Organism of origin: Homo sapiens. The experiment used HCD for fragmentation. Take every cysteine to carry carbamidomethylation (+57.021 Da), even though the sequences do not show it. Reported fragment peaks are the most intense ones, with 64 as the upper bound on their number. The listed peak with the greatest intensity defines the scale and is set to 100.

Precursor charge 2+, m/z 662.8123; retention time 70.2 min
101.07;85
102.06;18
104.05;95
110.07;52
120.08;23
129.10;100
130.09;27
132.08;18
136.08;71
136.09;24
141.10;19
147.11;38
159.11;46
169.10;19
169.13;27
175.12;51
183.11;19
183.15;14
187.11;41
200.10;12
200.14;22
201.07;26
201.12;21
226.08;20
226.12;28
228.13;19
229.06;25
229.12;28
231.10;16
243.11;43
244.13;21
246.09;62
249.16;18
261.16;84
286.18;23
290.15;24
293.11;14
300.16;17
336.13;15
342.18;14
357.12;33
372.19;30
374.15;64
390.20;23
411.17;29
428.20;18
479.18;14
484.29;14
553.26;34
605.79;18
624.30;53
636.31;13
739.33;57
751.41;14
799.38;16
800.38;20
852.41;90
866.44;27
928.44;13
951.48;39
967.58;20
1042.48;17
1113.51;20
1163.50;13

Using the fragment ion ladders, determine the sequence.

Neutral mass 1323.610 Da (precursor m/z 662.8123, 2+).

y series, C-terminal end first, starting from the mass of water plus a proton (19.018):
y1 147.11: +128.09 = K
y2 261.16: +114.05 = N
y3 390.20: +129.04 = E
y4 553.26: +163.06 = Y
y5 624.30: +71.04 = A
y6 739.33: +115.03 = D
y7 852.41: +113.08 = L/I
y8 951.48: +99.07 = V
Difference between MH+ and the last y ion: 373.14 = an unassigned stretch

Take a proton (1.007) as the start and read the b series from the N-terminus:
b2 246.09: +245.08 = a gap that may be M + N (this step gives no order)
b3 374.15: +128.06 = Q

Together the steps give <gap 245.08>QVLDAYENK, with each open stretch written as its mass. Leu and Ile weigh the same, so both are written L.

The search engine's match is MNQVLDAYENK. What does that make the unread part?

245.08 = MN (calculated 245.083)
Total: 1323.613 Da calculated, 1323.610 Da from the precursor.

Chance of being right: 99%
Matched peaks: y1-H2O at 129.10 | imm. M at 104.05 | y7 at 852.41 | imm. Q at 101.07 | y2 at 261.16 | imm. Y at 136.08 | b3 at 374.15 | b2 at 246.09 | y6 at 739.33 | y5 at 624.30 | internal NQ at 243.11 | y8 at 951.48 | y1 at 147.11 | y4 at 553.26 | b3-NH3 at 357.12 | y3-H2O at 372.19 | internal LD at 229.12 | y1-NH3 at 130.09 | b2-NH3 at 229.06 | y3 at 390.20 | internal QV-CO at 200.14 | internal LD-CO at 201.12 | y2-NH3 at 244.13 | internal QV at 228.13 | imm. E at 102.06 | internal LDA at 300.16 | internal NQV at 342.18 | internal YE at 293.11 | internal DAYE at 479.18